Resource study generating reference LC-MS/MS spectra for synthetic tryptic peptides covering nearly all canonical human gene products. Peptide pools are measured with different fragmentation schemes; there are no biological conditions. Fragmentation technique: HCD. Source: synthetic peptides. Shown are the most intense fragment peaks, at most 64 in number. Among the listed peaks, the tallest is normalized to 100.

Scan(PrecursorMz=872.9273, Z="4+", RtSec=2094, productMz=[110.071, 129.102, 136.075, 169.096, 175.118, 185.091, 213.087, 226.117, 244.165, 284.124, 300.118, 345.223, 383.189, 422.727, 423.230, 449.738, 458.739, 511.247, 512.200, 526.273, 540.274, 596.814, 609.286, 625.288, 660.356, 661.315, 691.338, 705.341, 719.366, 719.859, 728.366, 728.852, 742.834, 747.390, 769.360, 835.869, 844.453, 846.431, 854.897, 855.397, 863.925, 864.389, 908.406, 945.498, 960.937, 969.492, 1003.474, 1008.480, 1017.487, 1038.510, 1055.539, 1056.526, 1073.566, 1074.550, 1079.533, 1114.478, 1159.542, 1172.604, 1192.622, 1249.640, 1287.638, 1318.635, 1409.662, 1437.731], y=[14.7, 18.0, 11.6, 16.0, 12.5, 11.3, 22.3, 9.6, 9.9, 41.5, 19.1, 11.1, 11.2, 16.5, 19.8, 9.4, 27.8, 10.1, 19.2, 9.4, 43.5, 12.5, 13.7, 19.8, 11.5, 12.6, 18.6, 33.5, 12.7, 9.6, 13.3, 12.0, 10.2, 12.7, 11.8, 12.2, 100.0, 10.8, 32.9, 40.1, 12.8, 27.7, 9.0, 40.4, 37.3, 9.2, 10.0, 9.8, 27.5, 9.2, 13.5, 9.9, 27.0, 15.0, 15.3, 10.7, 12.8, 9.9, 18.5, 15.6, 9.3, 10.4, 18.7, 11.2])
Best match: RPPGVHNSAYIGC(+57.02)PSDPDLPADVQTPSSVELGR
Confidence in the match: 0.99
Modifications: carbamidomethylation on C13
Molecular formula: C149H234N44O51S
Precursor mass error: +0.3 ppm
Bond coverage: 18 of 32
Order taken from the database: R1-S8, P14-D16, P17-D18, P20-A21, S28-E30, L31-G32
Peak assignments: y8 844.453; b10++ 540.274; internal-PAD 284.124; y9 945.498; b16++ 13C 855.397; b18++ 960.937; b13++ 705.341; b16++ 854.897; b9++ 458.739; b19++ 1017.487; y10 1073.566; internal-DP 213.087; b8++ 423.230; internal-PSDPD 512.200; internal-PSD 300.118; b13 1409.662; b11 1192.622; y8++ 422.727; internal-PA 169.096; b12 1249.640; b10 1079.533; imm(H) 110.071; internal-PDLPAD 609.286; y10-H2O 1055.539; y14++ 728.366; y14-H2O++ 719.366; y7 747.390; y1 175.118; b11++ 596.814; imm(Y) 136.075; y6 660.356; internal-PS 185.091; y14-H2O 1437.731; internal-PADV 383.189; y3 345.223; internal-PADVQ 511.247; y10-NH3 1056.526; y11 1172.604; b19-H2O++ 1008.480; y14-NH3++ 719.859; b9-H2O++ 449.738; y12 1287.638